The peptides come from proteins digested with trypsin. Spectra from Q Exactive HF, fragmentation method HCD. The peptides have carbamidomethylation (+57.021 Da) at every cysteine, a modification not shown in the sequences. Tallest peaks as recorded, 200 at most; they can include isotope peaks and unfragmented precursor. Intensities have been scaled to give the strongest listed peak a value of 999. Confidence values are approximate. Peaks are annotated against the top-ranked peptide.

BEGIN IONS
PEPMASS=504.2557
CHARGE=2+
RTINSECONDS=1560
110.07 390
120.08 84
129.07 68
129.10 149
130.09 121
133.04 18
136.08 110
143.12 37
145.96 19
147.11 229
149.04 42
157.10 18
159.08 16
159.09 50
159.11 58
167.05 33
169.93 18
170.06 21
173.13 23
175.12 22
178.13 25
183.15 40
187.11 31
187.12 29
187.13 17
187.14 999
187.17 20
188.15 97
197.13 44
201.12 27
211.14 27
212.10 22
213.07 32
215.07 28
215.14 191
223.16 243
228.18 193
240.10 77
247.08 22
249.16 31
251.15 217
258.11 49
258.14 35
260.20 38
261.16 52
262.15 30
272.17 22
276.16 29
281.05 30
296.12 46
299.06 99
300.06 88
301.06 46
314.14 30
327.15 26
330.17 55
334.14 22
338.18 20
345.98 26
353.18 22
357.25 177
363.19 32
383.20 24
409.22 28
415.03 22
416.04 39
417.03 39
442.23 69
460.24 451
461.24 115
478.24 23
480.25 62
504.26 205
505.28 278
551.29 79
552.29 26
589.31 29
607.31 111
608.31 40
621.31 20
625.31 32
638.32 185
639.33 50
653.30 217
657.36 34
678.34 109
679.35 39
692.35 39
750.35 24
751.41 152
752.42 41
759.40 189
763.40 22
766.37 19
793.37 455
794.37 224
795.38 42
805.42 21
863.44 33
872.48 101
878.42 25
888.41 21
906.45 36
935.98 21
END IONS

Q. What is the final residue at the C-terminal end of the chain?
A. Lysine [K].

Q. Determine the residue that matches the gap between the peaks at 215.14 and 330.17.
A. The spacing comes out at 115.03. That corresponds to aspartate (D), residue mass 115.03.

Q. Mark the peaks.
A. 120.08 F immonium | 129.10 y1-H2O | 130.09 y1-NH3 | 147.11 y1 | 187.14 a2 | 188.15 a2 iso1 | 197.13 b2-H2O | 215.14 b2 | 258.14 y2-H2O | 276.16 y2 | 296.12 int PSE-H2O | 314.14 int PSE | 330.17 b3 | 334.14 int DAF | 363.19 y3 | 383.20 b4-H2O | 442.23 y4-H2O | 460.24 y4 | 461.24 y4 iso1 | 504.26 p++ | 607.31 y5 | 608.31 y5 iso1 | 678.34 y6 | 793.37 y7 | 794.37 y7 iso1 | 795.38 y7 iso2 | 906.45 y8

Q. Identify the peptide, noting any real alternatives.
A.
* TLDAFPSEK (99%)